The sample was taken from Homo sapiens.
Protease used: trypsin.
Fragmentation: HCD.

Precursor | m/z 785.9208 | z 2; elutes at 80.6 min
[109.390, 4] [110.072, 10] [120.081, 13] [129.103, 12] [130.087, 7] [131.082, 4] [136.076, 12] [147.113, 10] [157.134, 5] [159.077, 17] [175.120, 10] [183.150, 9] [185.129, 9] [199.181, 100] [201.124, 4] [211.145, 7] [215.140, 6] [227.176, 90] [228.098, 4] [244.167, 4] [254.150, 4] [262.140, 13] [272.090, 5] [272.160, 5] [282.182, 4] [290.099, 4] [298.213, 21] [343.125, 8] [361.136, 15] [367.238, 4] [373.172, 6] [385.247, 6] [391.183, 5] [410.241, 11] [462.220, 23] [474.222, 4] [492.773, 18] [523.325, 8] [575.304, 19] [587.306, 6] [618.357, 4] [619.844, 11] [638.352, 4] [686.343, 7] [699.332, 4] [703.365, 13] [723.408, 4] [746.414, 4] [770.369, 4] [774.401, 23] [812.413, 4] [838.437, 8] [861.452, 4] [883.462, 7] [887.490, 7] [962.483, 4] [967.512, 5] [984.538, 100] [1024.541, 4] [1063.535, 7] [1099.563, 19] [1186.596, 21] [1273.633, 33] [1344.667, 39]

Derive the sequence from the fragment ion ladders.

Precursor: m/z 785.9208; charge: 2+; neutral mass: 1569.827 Da.

y-ion series, C-terminus onward, starting at 19.018 (water plus a proton):
y1 147.113: +128.095 = K
y2 262.140: +115.027 = D
y3 391.183: +129.043 = E
y4 462.220: +71.037 = A
y5 575.304: +113.084 = L/I
y6 703.365: +128.061 = Q
y7 774.401: +71.036 = A
y8 887.490: +113.089 = L/I
y9 984.538: +97.048 = P
y10 1099.563: +115.025 = D
y11 1186.596: +87.033 = S
y12 1273.633: +87.037 = S
y13 1344.667: +71.034 = A
Step from the final y ion to the whole peptide (MH+): 226.17 = a gap consistent with L/I + L/I

Reading from the N-terminal end, the b series starts at a proton (1.007):
b2 227.176: +226.169 = a gap consistent with L/I + L/I
b3 298.213: +71.037 = A
b4 385.247: +87.034 = S
b6 587.306: +202.059 = a mass that would fit A + M, or D + S

Result: [226.169 Da]ASSDPLAQLAEDK, incomplete where a mass is shown. Any L could be I.

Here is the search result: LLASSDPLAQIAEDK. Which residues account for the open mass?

LL weighs 226.168, for the gap of 226.169.
Its calculated mass is 1569.825 Da, and the precursor gives 1569.827.

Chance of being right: 99%
Ions assigned: y_9 at 984.54, a_2 at 199.18, b_2 at 227.18, y_13 at 1344.67, y_12 at 1273.63, y_4 at 462.22, y_7 at 774.40, y_11 at 1186.60, b_3 at 298.21, y_10 at 1099.56, y_5 at 575.30, y_9^2 at 492.77, internal AS at 159.08, internal ASSD at 361.14, y_6 at 703.37, y_2 at 262.14, y_1-H2O at 129.10, internal PLAQ at 410.24, y_1 at 147.11, internal PL-CO at 183.15, internal LA at 185.13, internal PLAQI at 523.33, y_8 at 887.49, y_6-NH3 at 686.34, internal PL at 211.15, y_1-NH3 at 130.09, b_6 at 587.31, b_4 at 385.25, y_3-H2O at 373.17, y_9-NH3 at 967.51, y_3 at 391.18, internal LA-CO at 157.13, internal LAS at 272.16, internal SSD-H2O at 272.09, b_4-H2O at 367.24, internal AS-CO at 131.08, internal PLA at 282.18, internal LAS-H2O at 254.15, internal SSD at 290.10